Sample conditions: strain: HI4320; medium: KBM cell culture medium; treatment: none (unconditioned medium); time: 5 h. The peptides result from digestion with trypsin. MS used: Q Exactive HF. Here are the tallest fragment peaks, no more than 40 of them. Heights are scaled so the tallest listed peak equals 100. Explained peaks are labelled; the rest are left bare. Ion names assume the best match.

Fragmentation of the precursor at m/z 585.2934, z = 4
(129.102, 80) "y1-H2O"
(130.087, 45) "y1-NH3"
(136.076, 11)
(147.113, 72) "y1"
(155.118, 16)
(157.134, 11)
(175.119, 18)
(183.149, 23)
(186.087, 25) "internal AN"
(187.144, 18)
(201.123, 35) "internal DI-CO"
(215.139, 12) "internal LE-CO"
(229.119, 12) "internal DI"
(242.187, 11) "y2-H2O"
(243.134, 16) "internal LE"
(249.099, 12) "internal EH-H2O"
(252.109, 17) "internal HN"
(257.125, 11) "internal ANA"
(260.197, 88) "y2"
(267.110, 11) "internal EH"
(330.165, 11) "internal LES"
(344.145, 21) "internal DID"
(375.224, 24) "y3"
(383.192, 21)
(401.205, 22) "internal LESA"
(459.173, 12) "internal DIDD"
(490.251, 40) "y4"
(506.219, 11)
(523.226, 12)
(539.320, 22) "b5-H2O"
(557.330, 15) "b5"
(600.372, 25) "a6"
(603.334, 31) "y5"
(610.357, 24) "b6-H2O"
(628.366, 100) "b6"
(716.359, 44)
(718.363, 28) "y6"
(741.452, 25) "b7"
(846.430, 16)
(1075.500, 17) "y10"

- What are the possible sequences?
  KVLESAIANAEHNDGADIDDLK 99%

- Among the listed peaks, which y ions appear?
  y1, y2, y3, y4, y5, y6 and y10.

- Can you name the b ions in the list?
  b5, b6 and b7.

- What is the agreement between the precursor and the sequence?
  Using the theoretical m/z of 585.2935, one obtains an error of -0.1 ppm.

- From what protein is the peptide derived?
  Large ribosomal subunit protein uL22 (rplV, B4F1I9, Proteus mirabilis), residues 49 to 70.